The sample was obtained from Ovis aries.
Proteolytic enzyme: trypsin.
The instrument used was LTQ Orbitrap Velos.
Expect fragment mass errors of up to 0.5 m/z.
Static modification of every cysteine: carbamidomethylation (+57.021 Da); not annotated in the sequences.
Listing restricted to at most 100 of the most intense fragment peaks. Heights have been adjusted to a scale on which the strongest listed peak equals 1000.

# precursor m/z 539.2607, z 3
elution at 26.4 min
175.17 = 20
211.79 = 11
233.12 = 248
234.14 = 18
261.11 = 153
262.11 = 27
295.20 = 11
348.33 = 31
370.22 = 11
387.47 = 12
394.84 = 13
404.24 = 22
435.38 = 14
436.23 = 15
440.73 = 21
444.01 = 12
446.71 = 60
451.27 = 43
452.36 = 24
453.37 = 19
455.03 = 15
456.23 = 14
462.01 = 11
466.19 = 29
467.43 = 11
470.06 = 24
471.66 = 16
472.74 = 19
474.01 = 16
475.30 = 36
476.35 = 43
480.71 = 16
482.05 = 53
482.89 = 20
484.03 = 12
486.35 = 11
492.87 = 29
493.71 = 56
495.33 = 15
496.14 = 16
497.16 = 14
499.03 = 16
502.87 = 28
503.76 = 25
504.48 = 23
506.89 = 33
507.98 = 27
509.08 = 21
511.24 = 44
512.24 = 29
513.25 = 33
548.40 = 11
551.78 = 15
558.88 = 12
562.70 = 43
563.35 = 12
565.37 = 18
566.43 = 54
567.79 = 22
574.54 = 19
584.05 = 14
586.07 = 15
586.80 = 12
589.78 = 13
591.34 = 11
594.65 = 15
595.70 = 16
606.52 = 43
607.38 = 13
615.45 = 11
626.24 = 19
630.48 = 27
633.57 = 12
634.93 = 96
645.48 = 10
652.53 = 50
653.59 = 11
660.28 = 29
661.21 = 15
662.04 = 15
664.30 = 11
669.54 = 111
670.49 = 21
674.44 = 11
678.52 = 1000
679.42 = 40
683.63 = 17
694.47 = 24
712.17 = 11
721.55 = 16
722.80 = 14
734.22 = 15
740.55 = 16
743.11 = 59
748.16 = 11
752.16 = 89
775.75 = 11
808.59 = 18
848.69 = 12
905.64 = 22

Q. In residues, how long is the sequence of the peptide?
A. The peptide is 14 residues long.

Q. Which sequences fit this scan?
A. LFSGSTSKNQDFER (99%)

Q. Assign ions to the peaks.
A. a2 = 233.12, b2 = 261.11, b3 = 348.33, y3 = 451.27, y4 = 566.43, y10^2+ = 606.52, y11^2+ = 634.93, y12-H2O^2+ = 669.54, y12^2+ = 678.52, y5 = 694.47, y13^2+ = 752.16

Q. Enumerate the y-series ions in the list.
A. y3, y4, y5, y10, y11, y12 and y13.

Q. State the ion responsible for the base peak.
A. What appears at m/z 678.52 is y12^2+, namely the last 12 residues (SGSTSKNQDFER), charge 2+.